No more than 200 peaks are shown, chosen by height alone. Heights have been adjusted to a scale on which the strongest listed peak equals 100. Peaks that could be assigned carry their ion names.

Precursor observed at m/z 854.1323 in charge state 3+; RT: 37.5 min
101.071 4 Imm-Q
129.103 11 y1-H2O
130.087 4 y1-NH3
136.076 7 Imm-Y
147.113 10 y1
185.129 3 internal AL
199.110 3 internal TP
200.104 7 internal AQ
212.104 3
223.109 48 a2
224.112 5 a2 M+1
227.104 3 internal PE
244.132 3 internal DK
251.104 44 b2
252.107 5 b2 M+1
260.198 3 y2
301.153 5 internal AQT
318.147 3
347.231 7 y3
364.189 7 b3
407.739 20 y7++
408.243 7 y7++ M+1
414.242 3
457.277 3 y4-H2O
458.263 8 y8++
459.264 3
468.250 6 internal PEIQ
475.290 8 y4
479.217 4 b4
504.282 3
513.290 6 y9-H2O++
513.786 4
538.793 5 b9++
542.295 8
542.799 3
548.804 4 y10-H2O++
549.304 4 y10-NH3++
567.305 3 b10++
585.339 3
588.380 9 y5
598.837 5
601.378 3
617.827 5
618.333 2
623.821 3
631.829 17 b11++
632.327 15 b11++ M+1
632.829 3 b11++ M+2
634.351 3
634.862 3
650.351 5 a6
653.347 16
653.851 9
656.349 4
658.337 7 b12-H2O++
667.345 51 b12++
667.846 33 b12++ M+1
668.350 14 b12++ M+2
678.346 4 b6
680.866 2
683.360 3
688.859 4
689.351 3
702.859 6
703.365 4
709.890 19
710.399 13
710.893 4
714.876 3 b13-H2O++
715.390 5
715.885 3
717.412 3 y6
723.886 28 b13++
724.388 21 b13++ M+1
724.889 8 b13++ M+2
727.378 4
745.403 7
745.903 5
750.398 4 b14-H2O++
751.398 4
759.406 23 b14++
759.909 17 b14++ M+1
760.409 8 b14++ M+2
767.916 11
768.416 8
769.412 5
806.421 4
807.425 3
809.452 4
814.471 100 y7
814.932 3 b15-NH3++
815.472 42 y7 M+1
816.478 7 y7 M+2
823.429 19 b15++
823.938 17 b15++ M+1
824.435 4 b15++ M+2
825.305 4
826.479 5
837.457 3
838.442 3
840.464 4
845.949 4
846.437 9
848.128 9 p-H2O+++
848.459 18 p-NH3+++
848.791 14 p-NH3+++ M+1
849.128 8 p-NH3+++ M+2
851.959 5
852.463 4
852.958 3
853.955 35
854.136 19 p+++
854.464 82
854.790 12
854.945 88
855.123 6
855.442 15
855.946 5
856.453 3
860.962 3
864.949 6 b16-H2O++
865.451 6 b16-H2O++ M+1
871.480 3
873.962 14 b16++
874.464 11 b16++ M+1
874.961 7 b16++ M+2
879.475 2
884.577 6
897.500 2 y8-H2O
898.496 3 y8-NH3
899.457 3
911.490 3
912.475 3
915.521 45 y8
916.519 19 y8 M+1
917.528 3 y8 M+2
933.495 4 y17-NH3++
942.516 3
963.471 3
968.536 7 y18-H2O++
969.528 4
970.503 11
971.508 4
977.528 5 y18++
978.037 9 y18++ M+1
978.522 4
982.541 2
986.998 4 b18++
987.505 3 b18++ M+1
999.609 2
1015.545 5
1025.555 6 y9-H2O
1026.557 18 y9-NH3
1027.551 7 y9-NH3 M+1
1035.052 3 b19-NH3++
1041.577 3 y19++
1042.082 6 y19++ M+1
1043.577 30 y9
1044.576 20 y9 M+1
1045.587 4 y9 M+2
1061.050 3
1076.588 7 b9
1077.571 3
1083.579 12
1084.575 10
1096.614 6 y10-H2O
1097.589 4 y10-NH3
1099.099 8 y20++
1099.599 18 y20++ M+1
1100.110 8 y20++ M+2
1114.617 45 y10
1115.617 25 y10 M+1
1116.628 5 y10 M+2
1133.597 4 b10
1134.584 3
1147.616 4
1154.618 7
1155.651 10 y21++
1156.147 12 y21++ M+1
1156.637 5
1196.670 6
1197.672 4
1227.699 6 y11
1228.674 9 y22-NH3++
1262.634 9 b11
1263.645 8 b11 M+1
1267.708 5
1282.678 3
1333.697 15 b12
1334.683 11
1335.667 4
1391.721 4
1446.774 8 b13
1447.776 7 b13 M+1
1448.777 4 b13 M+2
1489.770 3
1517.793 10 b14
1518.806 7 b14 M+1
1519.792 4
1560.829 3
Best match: SYIDKARELGEALAQTPEIQSIK [0.99]
Modifications: none
Molecular formula: C112H186N30O38
Monoisotopic mass: 2559.3544 Da
Mass error: +8.1 ppm
Share of listed intensity explained: 66%
Backbone bonds with an ion: 19 of 22
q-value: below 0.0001
Measured neutral mass: 2559.375 Da
Order taken from the database: S1-Y2, R7-L9

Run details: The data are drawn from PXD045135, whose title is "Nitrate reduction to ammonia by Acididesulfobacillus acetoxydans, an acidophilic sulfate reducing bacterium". Organism(s): Acididesulfobacillus acetoxydans. Experimental condition: strain: DSM 29876; material: cells; medium: anoxic basal medium with glycerol and yeast extract; time: mid-exponential phase; treatment: sulfate as electron acceptor (20 mM sulfate). Cleaved with trypsin. The spectra come from Orbitrap Exploris 480, and fragmentation was by HCD.